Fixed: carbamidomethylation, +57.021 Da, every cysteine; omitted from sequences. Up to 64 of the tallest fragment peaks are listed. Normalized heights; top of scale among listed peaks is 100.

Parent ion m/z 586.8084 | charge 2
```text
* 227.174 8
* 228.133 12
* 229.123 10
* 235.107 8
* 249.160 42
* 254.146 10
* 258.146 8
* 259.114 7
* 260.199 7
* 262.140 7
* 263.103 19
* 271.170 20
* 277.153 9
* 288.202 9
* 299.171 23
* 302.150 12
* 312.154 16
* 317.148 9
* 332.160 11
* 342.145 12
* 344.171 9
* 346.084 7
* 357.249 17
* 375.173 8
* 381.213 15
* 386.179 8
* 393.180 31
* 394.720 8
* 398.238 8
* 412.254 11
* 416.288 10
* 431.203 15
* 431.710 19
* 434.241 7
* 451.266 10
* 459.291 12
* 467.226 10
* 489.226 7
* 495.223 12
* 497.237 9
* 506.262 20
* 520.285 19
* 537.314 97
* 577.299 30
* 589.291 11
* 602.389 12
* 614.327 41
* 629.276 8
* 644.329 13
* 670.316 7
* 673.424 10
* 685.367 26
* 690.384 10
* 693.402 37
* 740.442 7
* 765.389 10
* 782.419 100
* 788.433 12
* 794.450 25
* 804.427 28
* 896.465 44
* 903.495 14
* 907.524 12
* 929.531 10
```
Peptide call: YLNPAYYLR
Confidence in the match: very strong, 99%
Mods: none
Formula: C57H81N13O14
Precursor error: -0.3 ppm
Bond coverage: 6 of 8
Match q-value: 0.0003
Species: Arabidopsis thaliana
Order not shown by the fragments: Y1-L2, L8-R9
Peak identities:
```text
* 227.174 8 <?>
* 228.133 12 <?>
* 229.123 10 <?>
* 235.107 8 <?>
* 249.160 42 <a2>
* 254.146 10 <?>
* 258.146 8 <?>
* 259.114 7 <?>
* 260.199 7 <?>
* 262.140 7 <?>
* 263.103 19 <?>
* 271.170 20 <?>
* 277.153 9 <b2>
* 288.202 9 <y2>
* 299.171 23 <?>
* 302.150 12 <?>
* 312.154 16 <?>
* 317.148 9 <?>
* 332.160 11 <internal PAY>
* 342.145 12 <?>
* 344.171 9 <?>
* 346.084 7 <?>
* 357.249 17 <?>
* 375.173 8 <?>
* 381.213 15 <?>
* 386.179 8 <?>
* 393.180 31 <?>
* 394.720 8 <?>
* 398.238 8 <?>
* 412.254 11 <?>
* 416.288 10 <?>
* 431.203 15 <?>
* 431.710 19 <?>
* 434.241 7 <y3-NH3>
* 451.266 10 <y3>
* 459.291 12 <?>
* 467.226 10 <?>
* 489.226 7 <?>
* 495.223 12 <internal PAYY>
* 497.237 9 <?>
* 506.262 20 <?>
* 520.285 19 <?>
* 537.314 97 <?>
* 577.299 30 <?>
* 589.291 11 <?>
* 602.389 12 <?>
* 614.327 41 <y4>
* 629.276 8 <?>
* 644.329 13 <?>
* 670.316 7 <?>
* 673.424 10 <?>
* 685.367 26 <y5>
* 690.384 10 <?>
* 693.402 37 <?>
* 740.442 7 <?>
* 765.389 10 <y6-NH3>
* 782.419 100 <y6>
* 788.433 12 <?>
* 794.450 25 <?>
* 804.427 28 <?>
* 896.465 44 <y7>
* 903.495 14 <?>
* 907.524 12 <?>
* 929.531 10 <?>
```

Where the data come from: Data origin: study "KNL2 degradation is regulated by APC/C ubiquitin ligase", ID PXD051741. Taxonomy: Arabidopsis thaliana. Experimental condition: extract: IgG bead affinity purification, in-gel tryptic digest. Proteolytic enzyme: trypsin. Analysis was carried out on maXis.